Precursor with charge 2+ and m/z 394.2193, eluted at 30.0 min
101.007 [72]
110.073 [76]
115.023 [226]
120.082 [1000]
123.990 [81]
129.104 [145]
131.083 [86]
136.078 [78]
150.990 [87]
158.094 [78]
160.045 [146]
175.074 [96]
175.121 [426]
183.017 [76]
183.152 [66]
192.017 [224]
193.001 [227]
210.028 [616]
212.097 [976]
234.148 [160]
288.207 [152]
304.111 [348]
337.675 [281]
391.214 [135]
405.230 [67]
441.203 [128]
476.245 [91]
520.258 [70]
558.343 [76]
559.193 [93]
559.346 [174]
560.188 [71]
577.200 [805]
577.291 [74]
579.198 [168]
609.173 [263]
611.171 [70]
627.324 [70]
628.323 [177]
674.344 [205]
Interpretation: IPLDDSK
Estimated confidence: 90%
Modified residues: none
Monoisotopic mass: 786.4123 Da
Precursor mass error: +14.9 ppm
Explained intensity: 9%
Bond coverage: 3 of 6
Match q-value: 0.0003
Measured neutral mass: 786.424 Da
Order taken from the database: L3-D5, S6-K7
Fragment annotation:
234.148 y2 +SK
577.291 y5 +LDD
674.344 y6 +P
337.675 y6 2+
183.152 a2

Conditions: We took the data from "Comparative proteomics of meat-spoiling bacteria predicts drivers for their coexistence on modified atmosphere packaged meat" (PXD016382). The sample: material: bacterial cells; medium: meat simulation medium; time: exponential growth phase. The proteins were cleaved with trypsin. Instrument: Q Exactive HF-X, HCD.